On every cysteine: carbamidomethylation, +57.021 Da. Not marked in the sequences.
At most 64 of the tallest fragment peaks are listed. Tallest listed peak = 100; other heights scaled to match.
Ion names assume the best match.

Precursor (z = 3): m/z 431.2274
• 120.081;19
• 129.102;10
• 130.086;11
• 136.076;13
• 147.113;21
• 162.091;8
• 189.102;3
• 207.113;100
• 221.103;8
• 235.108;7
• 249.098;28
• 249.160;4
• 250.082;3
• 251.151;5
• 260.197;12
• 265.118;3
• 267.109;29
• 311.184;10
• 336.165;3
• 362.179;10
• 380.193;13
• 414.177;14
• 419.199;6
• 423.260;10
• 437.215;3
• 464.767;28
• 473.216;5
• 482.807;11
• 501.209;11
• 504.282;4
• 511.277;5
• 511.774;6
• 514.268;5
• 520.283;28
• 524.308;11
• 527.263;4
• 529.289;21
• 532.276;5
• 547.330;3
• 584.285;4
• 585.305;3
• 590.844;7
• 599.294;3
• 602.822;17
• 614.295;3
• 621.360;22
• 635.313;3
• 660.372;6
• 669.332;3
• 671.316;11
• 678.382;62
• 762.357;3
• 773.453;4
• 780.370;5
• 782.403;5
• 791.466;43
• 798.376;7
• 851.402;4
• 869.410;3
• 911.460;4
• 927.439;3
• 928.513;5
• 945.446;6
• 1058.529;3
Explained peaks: 147.113 = y1+ +K, 260.197 = y2+ +I, 423.260 = y3+ +Y, 524.308 = y4+ +T, 621.360 = y5+ +P, 311.184 = y5++, 678.382 = y6+ +G, 791.466 = y7+ +L, 464.767 = y8++ +H, 529.289 = y9++ +E, 602.822 = y10++ +F, 235.108 = b2+ +SF, 501.209 = b4+ +EH, 614.295 = b5+ +L, 671.316 = b6+ +G, 336.165 = b6++, 869.410 = b8+ +PT, 129.102 = y1-H2O+, 130.086 = y1-NH3+, 660.372 = y6-H2O+, 773.453 = y7-H2O+, 520.283 = y9-H2O++, 851.402 = b8-H2O+, 207.113 = a2+, 473.216 = a4+, 249.098 = int. EH-H2O, 251.151 = int. HL, 265.118 = int. TY, 267.109 = int. EH, 380.193 = int. EHL, 414.177 = int. FEH, 437.215 = int. EHLG, 527.263 = int. FEHL, 120.081 = imm(F), 136.076 = imm(Y)
Best hit: SFEHLGPTYIK, very strong
PTMs: none
Error: -0.4 ppm
Intensity explained: 80%
Bonds covered: 10 of 10
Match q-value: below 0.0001
Taxon: Ferrimicrobium acidiphilum
Observed mass: 1290.660 Da

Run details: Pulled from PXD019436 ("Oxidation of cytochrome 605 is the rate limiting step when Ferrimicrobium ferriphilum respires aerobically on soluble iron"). Species sampled: Ferrimicrobium acidiphilum DSM 19497. Sample conditions: strain: DSM 19497; material: cells. The sample was digested using trypsin. MS2 spectra: HCD, acquired on Orbitrap Fusion.